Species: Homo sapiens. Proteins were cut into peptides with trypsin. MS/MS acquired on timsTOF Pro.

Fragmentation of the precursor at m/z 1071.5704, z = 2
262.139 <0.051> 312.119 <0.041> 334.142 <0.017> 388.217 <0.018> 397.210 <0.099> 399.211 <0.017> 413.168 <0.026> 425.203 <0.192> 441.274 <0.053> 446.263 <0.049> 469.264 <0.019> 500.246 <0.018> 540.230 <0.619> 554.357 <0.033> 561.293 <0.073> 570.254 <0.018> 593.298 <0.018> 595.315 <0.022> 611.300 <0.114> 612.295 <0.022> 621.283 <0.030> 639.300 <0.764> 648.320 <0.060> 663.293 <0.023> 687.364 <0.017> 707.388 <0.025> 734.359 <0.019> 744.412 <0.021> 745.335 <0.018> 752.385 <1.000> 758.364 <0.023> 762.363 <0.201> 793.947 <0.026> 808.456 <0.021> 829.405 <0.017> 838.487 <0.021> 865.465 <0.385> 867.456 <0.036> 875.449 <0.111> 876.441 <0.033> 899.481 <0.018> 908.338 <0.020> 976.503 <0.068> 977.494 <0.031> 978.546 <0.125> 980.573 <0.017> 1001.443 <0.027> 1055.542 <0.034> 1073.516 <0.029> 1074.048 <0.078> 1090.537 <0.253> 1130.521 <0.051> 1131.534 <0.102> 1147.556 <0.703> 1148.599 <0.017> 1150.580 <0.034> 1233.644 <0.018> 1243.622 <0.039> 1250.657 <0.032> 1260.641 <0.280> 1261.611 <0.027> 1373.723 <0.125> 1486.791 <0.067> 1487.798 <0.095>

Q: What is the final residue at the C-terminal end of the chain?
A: Lysine, symbol K.

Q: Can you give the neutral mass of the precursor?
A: Result 2141.126 Da; calc: (m/z − 1.00728) × 2.

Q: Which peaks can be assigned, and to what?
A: 262.14: y2 | 446.26: y4 | 561.29: y5 | 648.32: y6 | 762.36: y7 | 875.45: y8 | 976.50: y9 | 1090.54: y10 | 1147.56: y11 | 1260.64: y12 | 1373.72: y13 | 687.36: y13(2+) | 1486.79: y14 | 745.34: y7-17 | 1073.52: y10-17 | 1130.52: y11-17 | 1243.62: y12-17 | 312.12: b3-17 | 425.20: b4-17 | 540.23: b5-17 | 639.30: b6-17 | 752.39: b7-17 | 865.47: b8-17 | 978.55: b9-17 | 1250.66: b12-17 | 1487.80: y14 isotope

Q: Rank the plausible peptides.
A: QEAIDVLLLGNTLNSDLADK (prob. 99%)

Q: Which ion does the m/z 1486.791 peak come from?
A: The peak at m/z 1486.791 is assigned to y14, which represents the last 14 residues (LLLGNTLNSDLADK), charge 1+.

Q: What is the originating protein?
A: Synaptojanin-1 (SYNJ1, O43426), residues 473 to 492.

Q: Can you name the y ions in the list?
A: y2, y4, y5, y6, y7, y8, y9, y10, y11, y12, y13 and y14.

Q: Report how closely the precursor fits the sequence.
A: The calculated m/z equals 1071.5681; accordingly, the error equals +2.2 ppm.